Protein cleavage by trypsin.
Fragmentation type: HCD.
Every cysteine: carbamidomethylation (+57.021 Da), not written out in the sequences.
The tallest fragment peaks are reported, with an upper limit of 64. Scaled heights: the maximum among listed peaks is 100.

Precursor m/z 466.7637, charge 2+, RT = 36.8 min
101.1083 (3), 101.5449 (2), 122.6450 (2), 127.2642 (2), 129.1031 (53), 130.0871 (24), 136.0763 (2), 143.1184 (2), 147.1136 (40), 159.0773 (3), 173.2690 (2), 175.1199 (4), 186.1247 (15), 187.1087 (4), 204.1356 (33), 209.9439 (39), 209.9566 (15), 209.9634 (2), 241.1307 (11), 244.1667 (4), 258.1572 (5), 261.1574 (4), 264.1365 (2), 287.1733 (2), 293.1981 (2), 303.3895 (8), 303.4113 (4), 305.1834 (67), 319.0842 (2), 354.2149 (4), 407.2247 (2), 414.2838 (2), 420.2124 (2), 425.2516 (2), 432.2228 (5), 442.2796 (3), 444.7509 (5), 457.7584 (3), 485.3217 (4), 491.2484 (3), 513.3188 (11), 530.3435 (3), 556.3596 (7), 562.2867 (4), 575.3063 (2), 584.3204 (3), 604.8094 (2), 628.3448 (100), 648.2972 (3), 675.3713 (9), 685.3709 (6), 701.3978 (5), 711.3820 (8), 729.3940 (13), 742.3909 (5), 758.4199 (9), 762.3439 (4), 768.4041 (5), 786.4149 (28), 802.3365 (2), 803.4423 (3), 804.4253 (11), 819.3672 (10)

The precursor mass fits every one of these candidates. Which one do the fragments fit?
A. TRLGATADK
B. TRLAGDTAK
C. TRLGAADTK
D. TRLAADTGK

Candidate D: TRLAADTGK.

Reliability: very high, 99%
Interpreted peaks: 101.1083 immonium K, 129.1031 y1-H2O, 130.0871 y1-NH3, 147.1136 y1, 159.0773 internal TG, 186.1247 y2-H2O, 187.1087 y2-NH3, 204.1356 y2, 241.1307 b2-NH3, 258.1572 b2, 287.1733 y3-H2O, 305.1834 y3, 354.2149 b3-NH3, 414.2838 a4, 420.2124 y4, 425.2516 b4-NH3, 442.2796 b4, 457.7584 p-H2O(2+), 485.3217 a5, 491.2484 y5, 513.3188 b5, 562.2867 y6, 628.3448 b6, 675.3713 y7, 701.3978 a7, 711.3820 b7-H2O, 729.3940 b7, 758.4199 a8, 768.4041 b8-H2O, 786.4149 b8